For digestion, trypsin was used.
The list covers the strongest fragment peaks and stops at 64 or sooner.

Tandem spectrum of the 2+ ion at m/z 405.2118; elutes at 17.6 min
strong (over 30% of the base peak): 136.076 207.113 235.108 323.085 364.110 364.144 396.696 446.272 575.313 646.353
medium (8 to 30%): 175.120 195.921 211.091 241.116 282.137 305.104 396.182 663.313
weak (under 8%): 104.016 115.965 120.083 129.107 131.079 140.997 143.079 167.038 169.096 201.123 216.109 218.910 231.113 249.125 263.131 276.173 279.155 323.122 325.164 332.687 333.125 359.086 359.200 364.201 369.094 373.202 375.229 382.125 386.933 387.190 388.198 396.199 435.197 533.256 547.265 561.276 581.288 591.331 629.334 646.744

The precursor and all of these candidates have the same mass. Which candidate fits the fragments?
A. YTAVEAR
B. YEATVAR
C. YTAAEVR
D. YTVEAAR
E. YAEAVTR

Final answer: E, YAEAVTR.

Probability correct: 0.95
Annotation:
* 136.08 = imm(Y)
* 175.12 = y1
* 201.12 = internal VT
* 207.11 = a2
* 235.11 = b2
* 279.16 = y5-18^2
* 364.14 = b3
* 375.23 = y3
* 396.70 = p-17^2
* 446.27 = y4
* 575.31 = y5
* 629.33 = y6-17
* 646.35 = y6